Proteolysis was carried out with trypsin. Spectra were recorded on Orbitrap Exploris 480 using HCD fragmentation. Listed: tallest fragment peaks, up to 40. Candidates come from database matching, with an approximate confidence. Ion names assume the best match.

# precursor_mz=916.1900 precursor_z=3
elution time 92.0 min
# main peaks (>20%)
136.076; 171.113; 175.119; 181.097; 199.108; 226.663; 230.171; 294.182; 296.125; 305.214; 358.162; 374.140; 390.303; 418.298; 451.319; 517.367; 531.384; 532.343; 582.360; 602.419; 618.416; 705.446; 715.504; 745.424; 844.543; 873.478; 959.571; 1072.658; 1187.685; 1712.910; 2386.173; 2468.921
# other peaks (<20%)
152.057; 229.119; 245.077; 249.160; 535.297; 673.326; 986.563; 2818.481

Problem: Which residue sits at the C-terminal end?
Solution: Lysine, written K.

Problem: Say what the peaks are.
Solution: y1 = 451.32 | y2 = 582.36 | y3 = 745.42 | y4 = 873.48 | y5 = 986.56 | b1 = 418.30 | b2 = 531.38 | b3 = 602.42 | b4 = 715.50 | b5 = 844.54 | b6 = 959.57 | b7 = 1072.66 | b8 = 1187.69 | a1 = 390.30 | internal PT-28 = 171.11 | internal PT-18 = 181.10 | internal PT = 199.11 | internal DI = 229.12 | internal ED = 245.08 | internal IED = 358.16 | Y immonium = 136.08 | intact tag = 305.21

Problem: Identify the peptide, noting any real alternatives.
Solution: [TMTpro]-LLAIEDIDPTLVYIQYMK[TMTpro]
Confidence: confident

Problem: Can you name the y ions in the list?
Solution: y1, y2, y3, y4 and y5.